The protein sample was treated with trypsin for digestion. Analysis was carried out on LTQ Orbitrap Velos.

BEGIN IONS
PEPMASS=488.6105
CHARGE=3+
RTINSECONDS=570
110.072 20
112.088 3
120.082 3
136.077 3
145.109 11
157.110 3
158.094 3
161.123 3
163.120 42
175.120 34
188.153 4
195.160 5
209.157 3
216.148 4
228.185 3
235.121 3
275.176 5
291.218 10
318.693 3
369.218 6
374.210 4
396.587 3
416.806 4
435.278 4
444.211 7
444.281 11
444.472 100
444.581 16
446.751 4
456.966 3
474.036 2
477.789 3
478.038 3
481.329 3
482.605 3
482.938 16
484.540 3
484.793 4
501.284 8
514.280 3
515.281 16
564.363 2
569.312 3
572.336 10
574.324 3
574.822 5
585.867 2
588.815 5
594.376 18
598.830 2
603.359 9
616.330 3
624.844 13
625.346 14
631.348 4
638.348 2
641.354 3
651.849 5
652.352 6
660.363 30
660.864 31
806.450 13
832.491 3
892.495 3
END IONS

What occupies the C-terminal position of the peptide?
It is arginine (R).

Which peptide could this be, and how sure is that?
1. [iTRAQ4plex]-ATGQRPHHFLR: 99%

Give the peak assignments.
* 110.072 = imm(H)
* 112.088 = imm(R-NH3)
* 120.082 = imm(F)
* 145.109 = whole tag
* 157.110 = y1-H2O
* 158.094 = y1-NH3
* 175.120 = y1
* 188.153 = a1
* 216.148 = b1
* 369.218 = b6-H2O^2+
* 435.278 = y3
* 446.751 = b7^2+
* 482.605 = p-H2O^3+
* 482.938 = p-NH3^3+
* 515.281 = b8^2+
* 572.336 = y4
* 574.324 = y9^2+
* 588.815 = b9^2+
* 616.330 = y10-NH3^2+
* 624.844 = y10^2+
* 625.346 = y10^2+ 13C
* 641.354 = b5-NH3
* 806.450 = y6
* 892.495 = b7

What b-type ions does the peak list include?
b1, b7, b8 and b9.

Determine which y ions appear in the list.
y1, y3, y4, y6, y9 and y10.

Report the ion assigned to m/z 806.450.
The signal at m/z 806.450 corresponds to y6, namely the last 6 residues (PHHFLR), charge 1+.

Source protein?
Tryptophan--tRNA ligase, cytoplasmic (WARS1, P23381), residues 123 to 133.